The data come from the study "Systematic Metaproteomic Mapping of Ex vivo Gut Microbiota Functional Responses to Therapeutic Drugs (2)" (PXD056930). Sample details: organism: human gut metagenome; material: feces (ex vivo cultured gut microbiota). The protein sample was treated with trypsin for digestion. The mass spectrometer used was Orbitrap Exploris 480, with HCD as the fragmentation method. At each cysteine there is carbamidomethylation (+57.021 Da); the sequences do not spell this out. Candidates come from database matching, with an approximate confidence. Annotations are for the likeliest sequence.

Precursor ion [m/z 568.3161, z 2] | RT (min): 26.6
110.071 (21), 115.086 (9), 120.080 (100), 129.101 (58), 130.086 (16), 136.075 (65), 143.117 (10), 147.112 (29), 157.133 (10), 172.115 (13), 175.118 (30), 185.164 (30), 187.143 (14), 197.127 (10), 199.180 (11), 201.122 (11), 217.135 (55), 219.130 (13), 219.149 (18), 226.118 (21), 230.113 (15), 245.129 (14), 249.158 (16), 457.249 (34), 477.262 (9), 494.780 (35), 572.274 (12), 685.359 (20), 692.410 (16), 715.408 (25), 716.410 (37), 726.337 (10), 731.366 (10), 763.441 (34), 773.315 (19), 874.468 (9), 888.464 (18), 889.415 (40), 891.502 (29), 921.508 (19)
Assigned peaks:
  147.112 y1 +K
  692.410 y5
  763.441 y6 +A
  891.502 y7 +Q
  494.780 y8^2+ +P
  245.129 b2 +FP
  129.101 y1-18
  130.086 y1-17
  874.468 y7-17
  217.135 a2
  120.080 immonium F
Likeliest peptide: FPQAFIERK
Est. probability: 0.99
Competing matches: none in contention
PTMs: none; Chemical formula: C54H82N14O13; Monoisotopic mass: 1134.6186 Da; Precursor mass error: -0.8 ppm; Intensity explained: 41%; Order not shown by the fragments: F5-R8